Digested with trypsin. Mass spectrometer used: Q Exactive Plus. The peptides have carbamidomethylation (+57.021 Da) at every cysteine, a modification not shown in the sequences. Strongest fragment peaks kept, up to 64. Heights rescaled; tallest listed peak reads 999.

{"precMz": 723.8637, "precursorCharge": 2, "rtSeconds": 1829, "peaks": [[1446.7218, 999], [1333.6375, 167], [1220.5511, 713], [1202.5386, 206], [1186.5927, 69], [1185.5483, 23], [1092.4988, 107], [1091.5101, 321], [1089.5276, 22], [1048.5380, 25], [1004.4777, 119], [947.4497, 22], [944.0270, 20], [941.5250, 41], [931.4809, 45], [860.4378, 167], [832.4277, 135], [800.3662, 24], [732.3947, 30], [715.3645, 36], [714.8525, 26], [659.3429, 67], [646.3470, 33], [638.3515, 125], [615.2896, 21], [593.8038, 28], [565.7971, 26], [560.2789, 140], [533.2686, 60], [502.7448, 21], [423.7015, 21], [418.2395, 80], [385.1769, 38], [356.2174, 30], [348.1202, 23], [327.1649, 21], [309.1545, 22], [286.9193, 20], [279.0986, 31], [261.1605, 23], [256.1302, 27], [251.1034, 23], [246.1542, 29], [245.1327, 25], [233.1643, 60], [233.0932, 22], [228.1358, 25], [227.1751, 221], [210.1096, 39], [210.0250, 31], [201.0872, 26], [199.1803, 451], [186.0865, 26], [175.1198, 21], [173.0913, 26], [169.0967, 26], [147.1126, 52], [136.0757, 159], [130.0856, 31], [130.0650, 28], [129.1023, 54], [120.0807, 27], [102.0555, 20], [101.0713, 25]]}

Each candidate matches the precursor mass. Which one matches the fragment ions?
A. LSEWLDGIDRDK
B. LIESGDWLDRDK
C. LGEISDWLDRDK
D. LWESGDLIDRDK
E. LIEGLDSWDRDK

Select B (LIESGDWLDRDK).

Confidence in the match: very strong, 99%
Peak identities:
147.1126: y1
418.2395: y3
533.2686: y4
646.3470: y5
832.4277: y6
947.4497: y7
1004.4777: y8
502.7448: y8(2+)
1091.5101: y9
1220.5511: y10
1333.6375: y11
227.1751: b2
356.2174: b3
129.1023: y1-18
130.0856: y1-17
1202.5386: y10-18
199.1803: a2
714.8525: parent-18(2+)
1446.7218: parent
102.0555: E immonium